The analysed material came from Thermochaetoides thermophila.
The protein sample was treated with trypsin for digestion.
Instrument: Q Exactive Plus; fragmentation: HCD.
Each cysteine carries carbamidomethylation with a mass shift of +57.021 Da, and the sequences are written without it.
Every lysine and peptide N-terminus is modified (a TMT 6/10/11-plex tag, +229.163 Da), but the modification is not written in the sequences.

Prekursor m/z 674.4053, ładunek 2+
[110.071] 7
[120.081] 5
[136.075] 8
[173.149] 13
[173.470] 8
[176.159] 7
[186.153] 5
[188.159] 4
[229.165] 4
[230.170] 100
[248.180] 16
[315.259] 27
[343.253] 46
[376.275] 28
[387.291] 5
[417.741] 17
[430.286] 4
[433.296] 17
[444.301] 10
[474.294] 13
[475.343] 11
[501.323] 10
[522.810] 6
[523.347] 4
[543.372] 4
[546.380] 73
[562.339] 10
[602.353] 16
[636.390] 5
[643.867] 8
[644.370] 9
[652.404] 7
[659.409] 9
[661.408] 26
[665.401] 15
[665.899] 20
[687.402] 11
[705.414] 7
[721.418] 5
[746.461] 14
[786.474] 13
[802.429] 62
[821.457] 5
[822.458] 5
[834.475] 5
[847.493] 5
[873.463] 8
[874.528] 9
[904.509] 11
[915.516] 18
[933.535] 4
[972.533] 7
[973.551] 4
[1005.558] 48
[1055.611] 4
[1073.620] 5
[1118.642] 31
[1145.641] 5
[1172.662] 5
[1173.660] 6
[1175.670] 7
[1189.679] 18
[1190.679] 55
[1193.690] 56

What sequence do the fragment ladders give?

With m/z 674.4053 and charge 2+, the precursor has a neutral mass of 1346.796 Da.

y series, read from the C-terminus, beginning at water plus a proton (19.018):
y1 376.275: +357.257 = K(+229.16)
y2 475.343: +99.068 = V
y3 546.380: +71.037 = A
y4 661.408: +115.028 = a gap consistent with D
y5 847.493: +186.085 = W
y6 904.509: +57.016 = G
y7 1005.558: +101.049 = T
From the final y ion to the whole peptide (MH+): 342.25 = L/I with the terminal +229.16

The b ladder begins at 1.007 (a proton) and is read from the N-terminus:
b1 343.253: +342.246 = L/I with the terminal +229.16
b2 444.301: +101.048 = T
b3 501.323: +57.022 = G
b4 687.402: +186.079 = W
b5 802.429: +115.027 = a gap consistent with D
b6 873.463: +71.034 = A
b7 972.533: +99.070 = V
MH+ minus water minus the last b ion: 357.26 = K(+229.16)

From these steps alone: LTGW(115.027 Da)AVK. L stands for leucine or isoleucine, which have the same mass.

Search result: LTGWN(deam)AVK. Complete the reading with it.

- N(deam): calculated 115.027, observed 115.027
The whole peptide comes to 1346.796 Da, against 1346.796 measured.

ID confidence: 99%
Fragment annotation:
  230.170 tag ion
  315.259 a1
  343.253 b1
  376.275 y1
  444.301 b2
  475.343 y2
  501.323 b3
  546.380 y3
  659.409 a4
  661.408 y4
  665.401 precursor-18(2+)
  665.899 precursor-18(2+)+i
  687.402 b4
  802.429 b5
  847.493 y5
  873.463 b6
  904.509 y6
  972.533 b7
  1005.558 y7